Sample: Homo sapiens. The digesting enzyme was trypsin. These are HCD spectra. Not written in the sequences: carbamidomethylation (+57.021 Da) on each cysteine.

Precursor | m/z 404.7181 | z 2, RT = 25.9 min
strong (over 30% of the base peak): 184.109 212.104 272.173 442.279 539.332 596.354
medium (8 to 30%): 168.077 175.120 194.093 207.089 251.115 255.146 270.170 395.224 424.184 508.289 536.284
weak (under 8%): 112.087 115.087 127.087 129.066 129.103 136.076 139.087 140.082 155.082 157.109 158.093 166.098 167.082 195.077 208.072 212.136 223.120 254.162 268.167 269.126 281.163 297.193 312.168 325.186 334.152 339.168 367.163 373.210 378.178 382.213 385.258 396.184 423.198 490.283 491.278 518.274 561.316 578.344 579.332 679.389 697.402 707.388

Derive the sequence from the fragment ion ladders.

The precursor at m/z 404.7181, charge 2+, has a neutral mass of 807.422 Da.

y ions read from the C-terminal end; the starting point is water plus a proton (19.018):
y1 175.120: +156.102 = R
y2 272.173: +97.053 = P
y3 385.258: +113.085 = L/I
y4 442.279: +57.021 = G
y5 539.332: +97.053 = P
y6 596.354: +57.022 = G
y7 697.402: +101.048 = T
What is left from the last y ion to MH+: 111.03 = a gap (residues unknown)

b fragments, read from the N-terminus, starting with one proton (1.007):
b? 367.163: +366.156 = a gap (residues unknown)
b? 424.184: +57.021 = G
Last b ion to whole peptide (MH+, less water): 366.23 = a gap (residues unknown)

From these steps alone: <gap 111.03>TGPGLPR. L = Leu or Ile.

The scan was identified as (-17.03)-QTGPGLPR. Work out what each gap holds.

- (-17.03)-Q: calculated 111.032, observed 111.03
Whole peptide: calculated 807.424 Da, measured 807.422.

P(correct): 90%
Labelled peaks:
imm. R-NH3 112.087
internal GP-CO 127.087
internal GP 155.082
y1-H2O 157.109
y1-NH3 158.093
y1 175.120
b2-H2O 195.077
internal GPG 212.104
y2-H2O 254.162
y2-NH3 255.146
internal PGL 268.167
y5^2 270.170
y2 272.173
internal GPGL 325.186
a4 339.168
b4 367.163
y3 385.258
b5 424.184
y4 442.279
y5 539.332
y6-NH3 579.332
y6 596.354
y7-H2O 679.389
y7 697.402